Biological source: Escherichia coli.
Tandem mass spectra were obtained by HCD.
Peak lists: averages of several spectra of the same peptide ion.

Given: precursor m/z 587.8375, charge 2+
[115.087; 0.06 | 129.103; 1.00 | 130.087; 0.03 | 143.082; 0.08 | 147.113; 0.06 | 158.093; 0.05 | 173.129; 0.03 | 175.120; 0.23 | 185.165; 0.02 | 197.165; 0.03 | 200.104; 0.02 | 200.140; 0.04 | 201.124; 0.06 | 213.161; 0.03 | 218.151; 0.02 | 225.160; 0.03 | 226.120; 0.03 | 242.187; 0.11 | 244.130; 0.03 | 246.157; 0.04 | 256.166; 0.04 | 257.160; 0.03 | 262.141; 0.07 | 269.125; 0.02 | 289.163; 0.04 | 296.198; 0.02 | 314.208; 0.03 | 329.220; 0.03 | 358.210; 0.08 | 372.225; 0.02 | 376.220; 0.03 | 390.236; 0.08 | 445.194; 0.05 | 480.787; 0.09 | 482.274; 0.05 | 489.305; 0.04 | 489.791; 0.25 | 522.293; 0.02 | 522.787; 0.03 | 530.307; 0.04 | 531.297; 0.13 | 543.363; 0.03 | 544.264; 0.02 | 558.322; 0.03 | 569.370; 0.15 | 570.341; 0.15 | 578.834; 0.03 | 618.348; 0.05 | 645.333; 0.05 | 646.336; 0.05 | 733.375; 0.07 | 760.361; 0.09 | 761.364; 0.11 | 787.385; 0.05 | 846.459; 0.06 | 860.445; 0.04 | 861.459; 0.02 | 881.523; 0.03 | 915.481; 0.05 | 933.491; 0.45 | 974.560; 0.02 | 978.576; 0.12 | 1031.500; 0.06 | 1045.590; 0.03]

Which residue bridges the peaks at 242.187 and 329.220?
Measured gap 87.033 versus residue mass 87.032: a match to serine (S).

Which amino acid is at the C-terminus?
It is lysine (K).

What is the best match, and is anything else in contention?
LKSLDEVKDK, 99%

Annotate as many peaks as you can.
{"147.113": "y1", "262.141": "y2", "390.236": "y3", "489.305": "y4", "618.348": "y5", "733.375": "y6", "846.459": "y7", "933.491": "y8", "531.297": "y9++", "242.187": "b2", "329.220": "b3", "129.103": "y1-H2O", "130.087": "y1-NH3", "244.130": "y2-H2O", "372.225": "y3-H2O", "915.481": "y8-H2O", "522.293": "y9-H2O++", "522.787": "y9-NH3++", "225.160": "b2-NH3", "578.834": "p-H2O++", "445.194": "int SLDE"}